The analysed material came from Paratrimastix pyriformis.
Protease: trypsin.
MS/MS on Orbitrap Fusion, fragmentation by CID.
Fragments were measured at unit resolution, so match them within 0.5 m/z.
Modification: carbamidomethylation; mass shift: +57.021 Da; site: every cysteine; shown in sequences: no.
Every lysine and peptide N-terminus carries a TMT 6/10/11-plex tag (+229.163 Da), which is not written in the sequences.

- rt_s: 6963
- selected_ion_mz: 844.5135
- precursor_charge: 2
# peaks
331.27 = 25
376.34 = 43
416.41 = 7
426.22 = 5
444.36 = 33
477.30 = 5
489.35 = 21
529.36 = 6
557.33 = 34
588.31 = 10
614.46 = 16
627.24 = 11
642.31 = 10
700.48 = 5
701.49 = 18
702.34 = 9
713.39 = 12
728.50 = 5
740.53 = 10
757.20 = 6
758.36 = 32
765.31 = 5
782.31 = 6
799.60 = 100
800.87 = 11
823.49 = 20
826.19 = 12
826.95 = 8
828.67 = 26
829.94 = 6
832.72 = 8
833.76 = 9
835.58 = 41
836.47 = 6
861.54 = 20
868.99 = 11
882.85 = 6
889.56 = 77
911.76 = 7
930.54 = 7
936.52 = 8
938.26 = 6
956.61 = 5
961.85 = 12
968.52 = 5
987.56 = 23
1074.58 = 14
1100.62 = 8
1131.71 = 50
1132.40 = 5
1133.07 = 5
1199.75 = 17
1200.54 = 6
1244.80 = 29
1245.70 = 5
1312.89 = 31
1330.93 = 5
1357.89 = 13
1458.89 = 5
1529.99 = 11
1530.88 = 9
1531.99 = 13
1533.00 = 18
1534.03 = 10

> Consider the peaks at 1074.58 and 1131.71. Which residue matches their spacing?
The spacing comes out at 57.13. That corresponds to glycine (G), residue mass 57.02.

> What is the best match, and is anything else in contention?
TILGSGMPNVIK, probability 0.99

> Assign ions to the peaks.
y5 799.60, b7 889.56, y9 1131.71, y1 376.34, parent-H2O++ 835.58, b3 557.33, b2 444.36, b6 758.36, b11 1312.89, y10 1244.80, b1 331.27, y7 987.56, y2 489.35, a7 861.54, b5 701.49, b10 1199.75, b4 614.46, y8 1074.58, y11 1357.89, b6-H2O 740.53, b5 isotope 702.34, b9 1100.62, y6 930.54, a2 416.41, y10 isotope 1245.70, b2-H2O 426.22, b8-H2O 968.52

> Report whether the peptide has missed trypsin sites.
None were missed.

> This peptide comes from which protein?
Atrazine chlorohydrolase (PAPYR_8867, A0ABQ8U9P2), residues 347 to 358.

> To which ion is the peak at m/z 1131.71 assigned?
Ion: y9. m/z: 1131.71. Corresponds to the last 9 residues (GSGMPNVIK), charge 1+.

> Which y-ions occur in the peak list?
y1, y2, y5, y6, y7, y8, y9, y10 and y11.